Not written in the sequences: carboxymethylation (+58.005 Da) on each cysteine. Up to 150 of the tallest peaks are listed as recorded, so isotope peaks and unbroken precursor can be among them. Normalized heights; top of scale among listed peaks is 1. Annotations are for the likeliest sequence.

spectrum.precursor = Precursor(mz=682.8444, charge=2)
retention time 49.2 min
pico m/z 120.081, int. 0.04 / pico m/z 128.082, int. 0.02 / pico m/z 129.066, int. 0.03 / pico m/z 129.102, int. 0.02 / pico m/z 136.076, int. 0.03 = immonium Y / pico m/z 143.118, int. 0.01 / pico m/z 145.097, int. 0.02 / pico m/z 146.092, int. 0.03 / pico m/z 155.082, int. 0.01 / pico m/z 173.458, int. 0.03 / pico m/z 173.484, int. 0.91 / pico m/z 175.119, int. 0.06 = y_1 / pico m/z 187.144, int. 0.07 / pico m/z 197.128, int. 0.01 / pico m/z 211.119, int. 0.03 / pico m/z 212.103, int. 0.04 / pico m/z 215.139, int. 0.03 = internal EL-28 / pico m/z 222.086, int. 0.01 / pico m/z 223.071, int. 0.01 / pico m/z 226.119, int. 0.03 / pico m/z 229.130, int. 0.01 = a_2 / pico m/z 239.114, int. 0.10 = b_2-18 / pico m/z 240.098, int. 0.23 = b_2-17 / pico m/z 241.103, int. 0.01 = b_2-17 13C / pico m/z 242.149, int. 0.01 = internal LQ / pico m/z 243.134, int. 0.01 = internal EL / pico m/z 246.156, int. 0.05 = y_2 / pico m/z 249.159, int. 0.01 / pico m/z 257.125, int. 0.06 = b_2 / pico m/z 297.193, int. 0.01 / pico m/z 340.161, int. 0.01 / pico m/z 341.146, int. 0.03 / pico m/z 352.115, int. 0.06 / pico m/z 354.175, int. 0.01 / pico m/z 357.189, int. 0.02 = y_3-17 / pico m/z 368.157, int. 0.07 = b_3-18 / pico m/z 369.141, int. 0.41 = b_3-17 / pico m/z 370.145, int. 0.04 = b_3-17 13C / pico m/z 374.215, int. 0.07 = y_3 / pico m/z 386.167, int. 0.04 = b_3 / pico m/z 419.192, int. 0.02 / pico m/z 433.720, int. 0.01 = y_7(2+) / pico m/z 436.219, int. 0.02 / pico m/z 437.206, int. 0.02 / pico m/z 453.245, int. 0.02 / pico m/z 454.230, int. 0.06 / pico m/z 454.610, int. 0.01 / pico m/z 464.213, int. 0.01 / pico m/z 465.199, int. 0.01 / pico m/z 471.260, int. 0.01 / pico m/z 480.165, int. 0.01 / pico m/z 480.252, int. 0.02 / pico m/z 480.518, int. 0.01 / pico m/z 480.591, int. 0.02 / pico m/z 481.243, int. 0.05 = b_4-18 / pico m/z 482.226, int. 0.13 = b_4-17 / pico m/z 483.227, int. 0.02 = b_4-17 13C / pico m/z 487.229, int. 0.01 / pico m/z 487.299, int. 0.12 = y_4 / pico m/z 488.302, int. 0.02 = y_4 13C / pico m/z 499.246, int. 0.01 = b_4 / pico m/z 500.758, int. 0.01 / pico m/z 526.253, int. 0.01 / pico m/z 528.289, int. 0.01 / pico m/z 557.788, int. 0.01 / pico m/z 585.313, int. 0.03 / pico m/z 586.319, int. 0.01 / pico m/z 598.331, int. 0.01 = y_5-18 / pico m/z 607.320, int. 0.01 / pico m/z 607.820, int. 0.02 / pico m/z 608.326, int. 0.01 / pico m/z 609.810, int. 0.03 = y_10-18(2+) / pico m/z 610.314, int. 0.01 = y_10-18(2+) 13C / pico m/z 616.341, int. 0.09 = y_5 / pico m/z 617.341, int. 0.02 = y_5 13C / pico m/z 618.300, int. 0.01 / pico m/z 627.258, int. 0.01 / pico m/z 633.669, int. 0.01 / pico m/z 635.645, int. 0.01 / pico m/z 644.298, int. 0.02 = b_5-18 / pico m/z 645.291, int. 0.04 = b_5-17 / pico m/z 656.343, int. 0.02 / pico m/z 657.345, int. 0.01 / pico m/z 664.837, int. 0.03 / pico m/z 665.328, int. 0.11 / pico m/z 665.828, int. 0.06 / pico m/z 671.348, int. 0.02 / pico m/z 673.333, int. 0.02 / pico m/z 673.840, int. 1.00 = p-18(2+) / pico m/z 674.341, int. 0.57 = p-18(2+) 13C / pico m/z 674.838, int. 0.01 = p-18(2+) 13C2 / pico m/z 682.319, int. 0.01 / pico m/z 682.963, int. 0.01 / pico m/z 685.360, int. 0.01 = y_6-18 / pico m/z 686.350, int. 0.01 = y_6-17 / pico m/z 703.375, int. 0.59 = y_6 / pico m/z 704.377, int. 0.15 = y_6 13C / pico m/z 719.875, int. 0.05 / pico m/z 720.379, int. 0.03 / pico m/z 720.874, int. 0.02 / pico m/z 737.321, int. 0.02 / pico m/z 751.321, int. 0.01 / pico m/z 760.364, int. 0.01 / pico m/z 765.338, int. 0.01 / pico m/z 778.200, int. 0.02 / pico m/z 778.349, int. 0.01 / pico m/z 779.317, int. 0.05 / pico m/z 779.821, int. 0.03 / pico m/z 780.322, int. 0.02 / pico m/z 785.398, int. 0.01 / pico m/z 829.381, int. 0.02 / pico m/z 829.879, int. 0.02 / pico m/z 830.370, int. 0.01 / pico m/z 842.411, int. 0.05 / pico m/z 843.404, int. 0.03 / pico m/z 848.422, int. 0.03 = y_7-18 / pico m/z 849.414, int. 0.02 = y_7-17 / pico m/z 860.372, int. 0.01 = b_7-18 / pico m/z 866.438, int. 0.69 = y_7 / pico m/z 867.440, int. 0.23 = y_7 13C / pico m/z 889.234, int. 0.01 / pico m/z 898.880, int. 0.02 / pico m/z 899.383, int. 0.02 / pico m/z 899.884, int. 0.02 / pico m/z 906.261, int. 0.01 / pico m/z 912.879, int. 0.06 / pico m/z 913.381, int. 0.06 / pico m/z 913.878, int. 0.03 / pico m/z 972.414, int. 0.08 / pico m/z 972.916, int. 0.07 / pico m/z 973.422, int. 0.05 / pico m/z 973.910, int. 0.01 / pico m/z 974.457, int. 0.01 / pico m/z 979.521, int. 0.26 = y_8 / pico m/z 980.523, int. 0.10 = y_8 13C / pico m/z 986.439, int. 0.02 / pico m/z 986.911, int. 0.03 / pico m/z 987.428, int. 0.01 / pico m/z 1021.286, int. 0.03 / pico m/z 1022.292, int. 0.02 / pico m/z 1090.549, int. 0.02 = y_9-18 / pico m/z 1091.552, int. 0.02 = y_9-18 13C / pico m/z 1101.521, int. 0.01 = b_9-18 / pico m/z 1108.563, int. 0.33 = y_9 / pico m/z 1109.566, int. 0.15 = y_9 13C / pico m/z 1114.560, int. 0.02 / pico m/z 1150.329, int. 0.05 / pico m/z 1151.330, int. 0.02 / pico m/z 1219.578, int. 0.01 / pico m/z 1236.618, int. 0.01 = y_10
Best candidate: QQELYSELQAR - 99%
Molecular formula: C58H93N17O21; Monoisotopic mass: 1363.6732 Da; Error: +0.8 ppm; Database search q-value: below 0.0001; Measured neutral mass: 1363.674 Da

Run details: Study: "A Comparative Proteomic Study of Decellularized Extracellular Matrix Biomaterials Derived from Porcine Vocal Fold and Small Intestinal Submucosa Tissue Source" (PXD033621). Sample origin: Sus scrofa. Sample conditions: material: vocal fold; treatment: decellularized. Digestion was done with trypsin. Data were collected on Orbitrap Fusion.